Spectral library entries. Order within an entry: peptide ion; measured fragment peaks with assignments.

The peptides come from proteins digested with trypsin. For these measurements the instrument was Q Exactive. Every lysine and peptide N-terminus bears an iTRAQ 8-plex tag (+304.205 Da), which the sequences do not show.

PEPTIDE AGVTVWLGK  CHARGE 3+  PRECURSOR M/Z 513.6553
  159.092 1000 Imm-W
  508.338 689 y2
  255.086 446
  633.383 354 b4
  615.374 345 b4-H2O
  732.452 342 b5
  201.183 301
  219.193 243
  130.065 218
  433.268 216 b2
  532.336 209 b3
  376.248 186 b1
  621.421 175 y3
  145.101 163
  714.446 160 b5-H2O
  143.109 135
  221.194 126
  772.427 124
  451.317 112 y1
  203.184 111
  308.190 96
  704.459 89 a5
  305.211 86 whole tag
  132.081 86
  141.093 85
  187.086 85
  807.502 79 y4
  504.344 76 a3
  459.771 73
  272.176 71
  643.387 66
  255.149 65
  918.526 61 b6
  323.220 56
  147.110 55
  163.111 55
  170.060 55
  290.152 54
  286.155 52 VW internal
  589.359 51
Probability: 0.99

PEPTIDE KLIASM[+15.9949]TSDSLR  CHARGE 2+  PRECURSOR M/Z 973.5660
  941.563 1000 prec-CH4SO++
  375.235 277 y3
  1577.915 264
  201.183 184
  832.470 182
  143.109 172
  175.119 158 y1
  737.508 157 b1
  941.062 157
  145.101 140
  1145.618 123 y11-CH4SO
  219.194 120
  831.470 88
  203.184 83
  147.110 81
  1032.526 74 y10-CH4SO
  1641.909 74 b10-NH3
  163.111 70
  963.678 67 b3
  577.296 67 y5
  221.194 64
  850.593 62 b2
  305.212 61 whole tag
  1739.990 60
  141.093 57
  919.438 56
  1209.602 52 y11
  863.458 47
  1663.903 47
  735.358 44
  831.958 44
  920.044 41
  519.325 40
  848.403 40
  932.552 40
  678.340 39 y6
  1507.858 36
  1034.716 33 b4
  738.499 21
  1155.595 21
Probability: 0.99

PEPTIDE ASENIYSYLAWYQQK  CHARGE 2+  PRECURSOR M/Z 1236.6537
  138.054 1000
  201.182 734
  376.245 595 b1
  203.183 578
  706.361 534 b4
  219.193 507
  145.100 503
  451.314 495 y1
  143.108 466
  204.086 460
  819.445 422 b5
  221.193 402
  141.093 397
  147.109 386
  272.170 328
  168.065 325
  163.110 263
  982.501 259 b6
  612.297 245
  870.492 245 y4
  592.320 243 b3
  175.119 240
  136.075 239 Imm-Y
  305.208 229 whole tag
  110.071 216
  126.054 214
  186.075 198
  159.091 196 Imm-W
  1345.686 191 b9
  1416.717 190 b10
  1127.615 165 y6
  791.451 159 a5
  1232.609 158 b8
  1069.541 158 b7
  1056.570 149 y5
  579.371 148 y2
  1051.533 143 b7-H2O
  163.097 139
  290.085 138
  159.103 133
Probability: 0.99

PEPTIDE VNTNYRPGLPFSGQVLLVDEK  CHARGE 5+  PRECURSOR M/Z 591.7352
  660.368 1000 b9++
  918.486 540 b14++
  695.382 473 y3
  451.314 464 y1
  646.371 463
  201.182 275
  580.355 240 y2
  203.183 219
  221.193 214
  404.277 207 b1
  603.827 197 b8++
  219.193 192
  782.429 191 b11++
  794.450 189 y4
  854.457 154 b13++
  968.019 145 b15++
  305.209 140 whole tag
  904.485 138
  141.093 133
  143.109 127
  145.100 126
  147.109 126
  185.164 115 VL-CO internal
  273.118 115 SGQ internal
  826.448 110 b12++ M+1
  517.240 107 PFSGQ internal
  562.346 104 y2-H2O
  186.087 98 GQ internal
  825.942 91 b12++
  526.790 91 b6++
  907.533 88 y5
  153.108 88
  217.133 86
  145.060 86 SG internal
  101.071 85 Imm-Q
  651.860 83 b9-NH3++
  217.081 81 DE-CO internal
  245.076 79 DE internal
  199.180 78
  213.159 76 VL internal
Probability: 0.99